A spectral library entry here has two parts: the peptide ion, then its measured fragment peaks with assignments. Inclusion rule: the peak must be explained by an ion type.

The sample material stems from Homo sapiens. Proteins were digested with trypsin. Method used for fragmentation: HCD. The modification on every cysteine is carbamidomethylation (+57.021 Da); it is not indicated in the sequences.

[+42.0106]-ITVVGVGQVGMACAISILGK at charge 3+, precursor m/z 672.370
147.11 [18] (y1)
171.15 [74] (int VV-CO)
173.13 [35] (int TV-CO)
186.09 [50] (int GQ)
199.14 [31] (int VV)
201.12 [40] (int TV)
204.13 [32] (y2)
239.14 [60] (b2-H2O)
257.15 [22] (b2)
317.22 [41] (y3)
338.21 [58] (b3-H2O)
356.22 [25] (b3)
455.29 [30] (b4)
512.31 [100] (b5)
517.34 [47] (y5)
611.38 [64] (b6)
630.42 [39] (y6)
701.45 [20] (y7)
861.49 [61] (y8)
932.52 [55] (y9)
1120.58 [74] (y11)
Reliability: confident